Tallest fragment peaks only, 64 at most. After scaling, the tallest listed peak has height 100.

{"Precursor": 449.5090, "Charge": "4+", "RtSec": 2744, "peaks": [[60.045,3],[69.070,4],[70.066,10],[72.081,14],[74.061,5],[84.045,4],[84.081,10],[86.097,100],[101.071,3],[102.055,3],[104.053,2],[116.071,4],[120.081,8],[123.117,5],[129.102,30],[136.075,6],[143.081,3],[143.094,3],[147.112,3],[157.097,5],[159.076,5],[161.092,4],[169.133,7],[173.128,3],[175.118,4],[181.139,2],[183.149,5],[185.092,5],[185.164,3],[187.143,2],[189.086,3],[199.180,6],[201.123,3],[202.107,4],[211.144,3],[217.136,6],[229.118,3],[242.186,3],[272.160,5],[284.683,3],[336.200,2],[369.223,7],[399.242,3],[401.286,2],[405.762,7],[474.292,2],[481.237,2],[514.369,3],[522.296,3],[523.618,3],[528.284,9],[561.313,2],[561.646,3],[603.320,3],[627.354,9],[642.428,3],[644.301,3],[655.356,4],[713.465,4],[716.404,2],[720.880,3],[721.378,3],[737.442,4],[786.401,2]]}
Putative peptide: ILKLQQVAEKYYGNK
Probability correct: 0.90
Lower-ranked matches: none
Modifications: none
Chemical formula: C83H135N21O23
Error: +1.6 ppm
Backbone bonds with an ion: 6 of 14
Protein match: UDP-N-acetylhexosamine pyrophosphorylase (UAP1, Q16222)
Organism: Homo sapiens
Neutral mass: 1794.007 Da
Peaks accounted for:
* 86.097 = imm(L/I)
* 129.102 = y1-H2O
* 72.081 = imm(V)
* 84.081 = imm(K-NH3)
* 169.133 = b3-H2O^2
* 136.075 = imm(Y)
* 199.180 = a2
* 74.061 = y1^2
* 84.045 = imm(E-H2O)
* 523.618 = y13^3
* 102.055 = imm(E)
* 101.071 = imm(Q)
* 561.646 = y14^3 iso1
* 644.301 = y5
* 721.378 = y12^2 iso1
* 720.880 = y12^2
* 147.112 = y1
* 481.237 = y4
* 561.313 = y14^3

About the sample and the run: Species sampled: Homo sapiens. Conditions of this sample: strain: U2OS; material: cells; method: SILAC labelling, Q Exactive. Peptides were generated by digestion with trypsin. MS2 fragmentation method: HCD.